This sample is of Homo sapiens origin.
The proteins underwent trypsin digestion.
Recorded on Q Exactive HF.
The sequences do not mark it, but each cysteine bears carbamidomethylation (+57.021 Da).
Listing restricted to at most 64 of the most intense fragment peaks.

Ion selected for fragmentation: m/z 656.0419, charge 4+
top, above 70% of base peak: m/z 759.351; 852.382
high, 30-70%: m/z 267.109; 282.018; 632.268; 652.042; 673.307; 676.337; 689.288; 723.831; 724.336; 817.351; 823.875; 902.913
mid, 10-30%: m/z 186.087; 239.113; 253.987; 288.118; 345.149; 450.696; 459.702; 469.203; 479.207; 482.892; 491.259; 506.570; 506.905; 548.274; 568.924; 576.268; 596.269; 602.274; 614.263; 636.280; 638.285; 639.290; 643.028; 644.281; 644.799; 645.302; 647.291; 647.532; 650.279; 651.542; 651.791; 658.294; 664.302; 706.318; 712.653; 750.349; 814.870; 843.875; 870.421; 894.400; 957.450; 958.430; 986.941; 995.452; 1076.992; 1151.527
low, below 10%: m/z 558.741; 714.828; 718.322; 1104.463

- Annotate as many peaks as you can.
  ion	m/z
y4	491.259
y6	676.337
y8	870.421
y9	957.450
y11	1151.527
y11^2	576.268
y12^2	644.799
y13^2	673.307
y14^2	723.831
y14^3	482.892
y15^2	759.351
y15^3	506.570
y16^2	823.875
y17^2	852.382
y18^2	902.913
y18^3	602.274
y20^2	995.452
y21^2	1076.992
y21^3	718.322
b2	267.109
b4	469.203
b5	632.268
b6	689.288
b6^2	345.149
b7	817.351
b8^2	459.702
b10	1104.463
y12-NH3^2	636.280
y13-H2O^2	664.302
y14-H2O^2	714.828
y15-H2O^2	750.349
y16-H2O^2	814.870
y17-NH3^2	843.875
y18-NH3^2	894.400
y19-NH3^2	958.430
y20-NH3^2	986.941
b5-H2O	614.263
b8-H2O^2	450.696
b9-H2O^2	479.207
a2	239.113
p-H2O^4	651.542
p-NH3^4	651.791
int(GQ)	186.087
int(TGE)	288.118
y15^3+i	506.905
y12^2+i	645.302
p-NH3^4+i	652.042
y14^2+i	724.336

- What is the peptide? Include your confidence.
  HETTYGQTGEATGHGHSGHGQSTQR
Probability correct: 99%
Not ruled out: n/a